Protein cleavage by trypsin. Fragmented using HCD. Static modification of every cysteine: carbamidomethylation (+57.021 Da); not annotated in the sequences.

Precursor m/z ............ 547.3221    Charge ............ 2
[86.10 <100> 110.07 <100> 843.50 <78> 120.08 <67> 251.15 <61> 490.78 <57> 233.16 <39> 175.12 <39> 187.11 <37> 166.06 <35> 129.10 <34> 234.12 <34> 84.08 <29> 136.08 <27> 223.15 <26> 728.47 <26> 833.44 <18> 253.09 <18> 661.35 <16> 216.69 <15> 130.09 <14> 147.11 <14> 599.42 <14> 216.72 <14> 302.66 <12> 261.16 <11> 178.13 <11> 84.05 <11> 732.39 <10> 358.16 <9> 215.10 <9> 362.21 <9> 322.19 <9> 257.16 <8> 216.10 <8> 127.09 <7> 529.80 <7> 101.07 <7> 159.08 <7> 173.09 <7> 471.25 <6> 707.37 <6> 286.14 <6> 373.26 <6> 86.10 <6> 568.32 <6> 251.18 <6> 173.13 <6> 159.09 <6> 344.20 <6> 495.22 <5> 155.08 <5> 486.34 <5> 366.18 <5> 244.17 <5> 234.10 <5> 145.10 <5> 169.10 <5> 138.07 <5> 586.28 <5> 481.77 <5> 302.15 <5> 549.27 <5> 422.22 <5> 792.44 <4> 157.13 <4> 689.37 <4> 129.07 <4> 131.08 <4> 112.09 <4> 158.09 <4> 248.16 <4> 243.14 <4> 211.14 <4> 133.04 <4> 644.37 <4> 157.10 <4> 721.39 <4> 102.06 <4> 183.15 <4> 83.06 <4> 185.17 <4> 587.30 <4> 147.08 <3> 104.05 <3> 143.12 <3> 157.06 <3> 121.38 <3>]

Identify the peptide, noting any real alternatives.
LHDELLVVR 0.99

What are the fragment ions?
y1+: 175.12
y3+: 373.26
y4+: 486.34
y5+: 599.42
y6+: 728.47
y7+: 843.50
y8++: 490.78
b2+: 251.15
b3+: 366.18
b4+: 495.22
b6+: 721.39
y1-NH3+: 158.09
y2-NH3+: 257.16
a2+: 223.15
int EL: 243.14
int HD: 253.09
int DEL: 358.16
int DELL: 471.25
immonium E-H2O: 84.05
immonium L/I: 86.10
immonium E: 102.06
immonium H: 110.07
immonium R-NH3: 112.09